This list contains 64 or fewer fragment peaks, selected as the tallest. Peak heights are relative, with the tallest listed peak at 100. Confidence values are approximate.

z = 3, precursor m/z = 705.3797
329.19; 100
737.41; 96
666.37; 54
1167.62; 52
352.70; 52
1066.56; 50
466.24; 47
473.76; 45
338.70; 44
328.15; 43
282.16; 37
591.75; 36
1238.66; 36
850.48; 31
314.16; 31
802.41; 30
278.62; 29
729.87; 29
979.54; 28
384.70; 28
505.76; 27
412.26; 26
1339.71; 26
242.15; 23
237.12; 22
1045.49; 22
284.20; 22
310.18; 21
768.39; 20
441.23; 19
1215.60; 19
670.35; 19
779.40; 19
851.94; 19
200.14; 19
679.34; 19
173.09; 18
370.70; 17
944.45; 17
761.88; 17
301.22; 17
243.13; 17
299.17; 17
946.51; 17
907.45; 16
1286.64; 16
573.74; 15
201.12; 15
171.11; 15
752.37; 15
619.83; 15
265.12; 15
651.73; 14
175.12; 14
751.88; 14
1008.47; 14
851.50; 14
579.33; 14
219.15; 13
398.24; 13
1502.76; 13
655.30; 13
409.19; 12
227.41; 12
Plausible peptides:
* LGLQVTYTATSEIASLHPGR - 99%
Modifications: none
Molecular formula: C93H152N26O30
Precursor mass error: +0.2 ppm
Matched intensity: 49%
Bonds covered: 16 of 19
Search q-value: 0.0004
From protein: Phenylalanine--tRNA ligase beta subunit (pheT, Q8DQT6)
Location: 634-653
Taxon: Streptococcus pneumoniae
Observed mass: 2113.117 Da
Stretches of unproven order: L1-G2, L16-H17, P18-G19
Peak identities: 175.12 = y1+, 329.19 = y3+, 579.33 = y5+, 666.37 = y6+, 737.41 = y7+, 850.48 = y8+, 979.54 = y9+, 1066.56 = y10+, 1167.62 = y11+, 1238.66 = y12+, 619.83 = y12++, 1339.71 = y13+, 670.35 = y13++, 1502.76 = y14+, 751.88 = y14++, 802.41 = y15++, 851.94 = y16++, 171.11 = b2+, 284.20 = b3+, 412.26 = b4+, 173.09 = internal TA, 201.12 = internal VT, 237.12 = internal TY-CO, 242.15 = internal LQ, 243.13 = internal EI, 265.12 = internal TY, 299.17 = internal GLQ, 398.24 = internal GLQV

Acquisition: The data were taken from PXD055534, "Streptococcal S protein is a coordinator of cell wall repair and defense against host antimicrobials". Species: Streptococcus pneumoniae D39. Experimental condition: strain: D39; material: cell lysate; medium: C+Y medium; time: exponential phase (OD600 0.2); extract: GFP-Trap pull-down. Digestion was done with trypsin. The experiment used Orbitrap Exploris 480 as its mass spectrometer.